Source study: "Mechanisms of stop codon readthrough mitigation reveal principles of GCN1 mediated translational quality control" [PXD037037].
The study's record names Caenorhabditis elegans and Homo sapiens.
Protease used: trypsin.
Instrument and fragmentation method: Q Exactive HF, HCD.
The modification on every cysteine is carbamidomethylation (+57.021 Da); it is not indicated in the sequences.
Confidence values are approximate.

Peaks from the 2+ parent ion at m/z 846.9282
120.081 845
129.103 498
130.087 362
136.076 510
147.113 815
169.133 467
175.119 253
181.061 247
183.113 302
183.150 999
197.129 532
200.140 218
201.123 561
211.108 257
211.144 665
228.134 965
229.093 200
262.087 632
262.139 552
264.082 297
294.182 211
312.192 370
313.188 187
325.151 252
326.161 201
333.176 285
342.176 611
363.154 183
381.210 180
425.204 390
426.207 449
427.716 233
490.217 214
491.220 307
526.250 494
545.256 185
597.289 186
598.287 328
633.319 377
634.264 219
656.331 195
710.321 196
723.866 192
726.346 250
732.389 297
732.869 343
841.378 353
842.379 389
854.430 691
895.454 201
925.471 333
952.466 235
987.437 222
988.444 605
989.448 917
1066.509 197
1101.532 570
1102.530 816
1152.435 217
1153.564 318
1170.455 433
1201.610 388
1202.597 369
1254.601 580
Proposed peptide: DIPLTSNGYVSNVGEK (firm)
PTMs: none
Molecular formula: C73H117N19O27
Precursor error: +3.1 ppm
Explained intensity: 26%
Bond coverage: 10 of 15
Annotation:
mz,ion
129.10,y1-H2O
130.09,y1-NH3
136.08,Y immonium
147.11,y1
201.12,a2
211.11,b2-H2O
294.18,PLT-H2O internal
312.19,PLT internal
333.18,y3
633.32,y6
723.87,y14-H2O²⁺
732.39,y7
732.87,y14²⁺
895.45,y8
952.47,y9
1066.51,y10
1153.56,y11
1254.60,y12